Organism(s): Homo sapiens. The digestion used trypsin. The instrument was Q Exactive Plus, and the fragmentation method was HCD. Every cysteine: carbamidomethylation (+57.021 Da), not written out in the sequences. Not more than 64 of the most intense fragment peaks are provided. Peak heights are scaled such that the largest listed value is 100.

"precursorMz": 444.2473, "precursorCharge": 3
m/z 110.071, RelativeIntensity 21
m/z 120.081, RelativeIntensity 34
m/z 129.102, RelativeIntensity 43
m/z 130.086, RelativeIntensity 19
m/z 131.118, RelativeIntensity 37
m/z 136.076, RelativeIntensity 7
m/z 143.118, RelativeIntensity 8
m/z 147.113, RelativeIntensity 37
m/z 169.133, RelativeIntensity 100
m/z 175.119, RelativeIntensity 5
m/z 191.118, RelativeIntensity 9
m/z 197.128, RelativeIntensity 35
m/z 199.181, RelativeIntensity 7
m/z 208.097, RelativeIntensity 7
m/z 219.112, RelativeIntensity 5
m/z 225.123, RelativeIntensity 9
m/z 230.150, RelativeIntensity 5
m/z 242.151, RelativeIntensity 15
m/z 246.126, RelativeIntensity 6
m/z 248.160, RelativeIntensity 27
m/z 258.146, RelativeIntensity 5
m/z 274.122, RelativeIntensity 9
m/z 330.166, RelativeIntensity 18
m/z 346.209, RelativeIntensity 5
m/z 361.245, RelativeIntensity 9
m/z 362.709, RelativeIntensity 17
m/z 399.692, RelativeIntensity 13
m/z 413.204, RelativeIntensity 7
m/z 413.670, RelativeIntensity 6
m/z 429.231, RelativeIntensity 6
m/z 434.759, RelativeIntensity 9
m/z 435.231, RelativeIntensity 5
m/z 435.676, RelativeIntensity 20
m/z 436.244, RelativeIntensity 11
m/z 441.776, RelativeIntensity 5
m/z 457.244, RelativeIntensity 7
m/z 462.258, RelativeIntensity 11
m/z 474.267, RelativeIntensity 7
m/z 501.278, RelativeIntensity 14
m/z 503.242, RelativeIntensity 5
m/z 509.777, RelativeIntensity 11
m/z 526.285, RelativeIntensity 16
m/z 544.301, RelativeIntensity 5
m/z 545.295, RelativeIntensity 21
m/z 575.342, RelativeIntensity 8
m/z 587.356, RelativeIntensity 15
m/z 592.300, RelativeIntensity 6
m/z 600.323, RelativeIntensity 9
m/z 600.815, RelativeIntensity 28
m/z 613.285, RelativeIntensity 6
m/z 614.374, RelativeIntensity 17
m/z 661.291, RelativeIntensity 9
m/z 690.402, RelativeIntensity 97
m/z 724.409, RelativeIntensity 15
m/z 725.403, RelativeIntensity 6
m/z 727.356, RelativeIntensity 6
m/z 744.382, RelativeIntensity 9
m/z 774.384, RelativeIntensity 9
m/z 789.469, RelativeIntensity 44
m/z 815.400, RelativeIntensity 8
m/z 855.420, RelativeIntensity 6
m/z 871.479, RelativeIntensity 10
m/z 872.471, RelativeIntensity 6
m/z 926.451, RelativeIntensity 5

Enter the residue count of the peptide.
11 residues.

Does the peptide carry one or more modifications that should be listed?
Negative.

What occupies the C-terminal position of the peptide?
Lysine, K.

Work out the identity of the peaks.
- y1 +K, 147.113
- y3 +AQ, 346.209
- y4 +Q, 474.267
- y5 +I, 587.356
- y6 +H, 724.409
- y6^2, 362.709
- y7 +F, 871.479
- y7^2, 436.244
- y8^2 +F, 509.777
- y9^2 +A, 545.295
- b2 +LQ, 242.151
- b6, 744.382
- y1-18, 129.102
- y1-17, 130.086
- y2-17, 258.146
- y4-17, 457.244
- y10-17^2, 600.815
- b2-17, 225.123
- b6-17, 727.356
- AFFH internal, 503.242
- imm. H, 110.071
- imm. F, 120.081

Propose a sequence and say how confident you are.
#1 LQAFFHIQAQK (confidence 99%)

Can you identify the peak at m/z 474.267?
The peak at m/z 474.267 is assigned to y4, which represents the last 4 residues (QAQK), charge 1+.